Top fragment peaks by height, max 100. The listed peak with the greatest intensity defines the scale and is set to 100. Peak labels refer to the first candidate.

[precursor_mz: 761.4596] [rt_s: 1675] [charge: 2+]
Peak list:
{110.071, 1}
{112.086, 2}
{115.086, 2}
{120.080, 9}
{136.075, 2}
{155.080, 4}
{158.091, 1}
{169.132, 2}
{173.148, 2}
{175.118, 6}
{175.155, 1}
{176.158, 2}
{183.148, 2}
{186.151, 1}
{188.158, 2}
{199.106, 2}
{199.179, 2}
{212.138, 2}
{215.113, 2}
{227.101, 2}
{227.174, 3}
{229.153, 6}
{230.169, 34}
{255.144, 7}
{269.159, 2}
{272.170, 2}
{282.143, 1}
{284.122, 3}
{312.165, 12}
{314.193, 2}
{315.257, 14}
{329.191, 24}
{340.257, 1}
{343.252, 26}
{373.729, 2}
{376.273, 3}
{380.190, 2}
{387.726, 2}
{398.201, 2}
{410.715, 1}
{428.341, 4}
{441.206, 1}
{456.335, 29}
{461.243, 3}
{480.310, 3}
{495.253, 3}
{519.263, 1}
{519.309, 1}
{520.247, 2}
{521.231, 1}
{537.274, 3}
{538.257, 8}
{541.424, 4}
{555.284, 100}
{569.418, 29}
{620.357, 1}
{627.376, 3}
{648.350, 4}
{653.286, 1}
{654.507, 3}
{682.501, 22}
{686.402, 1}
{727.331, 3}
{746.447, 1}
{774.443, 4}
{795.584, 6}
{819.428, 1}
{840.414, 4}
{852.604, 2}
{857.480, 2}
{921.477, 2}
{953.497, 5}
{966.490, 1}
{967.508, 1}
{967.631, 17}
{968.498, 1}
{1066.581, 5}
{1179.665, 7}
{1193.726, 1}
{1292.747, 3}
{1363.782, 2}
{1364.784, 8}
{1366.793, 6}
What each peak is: y5 (555.284) | whole tag (230.169) | b2 (456.335) | b3 (569.418) | b1 (343.252) | y3 (329.191) | b4 (682.501) | b7 (967.631) | a1 (315.257) | y3-17 (312.165) | y5-17 (538.257) | y11 (1179.665) | y2-17 (255.144) | b5 (795.584) | y1 (175.118) | y9 (953.497) | y10 (1066.581) | a2 (428.341) | int. GP (155.080) | a3 (541.424) | y8 (840.414) | int. LL (227.174) | a4 (654.507) | y5-18 (537.274) | int. PEG (284.122) | y7 (727.331) | b6 (852.604) | y2 (272.170) | int. LL-28 (199.179) | int. PE (227.101) | int. PE-28 (199.106) | immonium R-17 (112.086) | int. LLL (340.257) | y1-17 (158.091) | y6-17 (653.286) | y4-17 (441.206) | b9 (1193.726)
Proposed sequence: (tmt)-LLLLIGDPEGPR
Match confidence: 99%
Elemental formula: C67[13C]4H121N16[15N]O19 | Monoisotopic mass: 1520.9129 Da | Intensity explained: 78% | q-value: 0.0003

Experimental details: The digest was prepared with trypsin. Ions fragmented via HCD.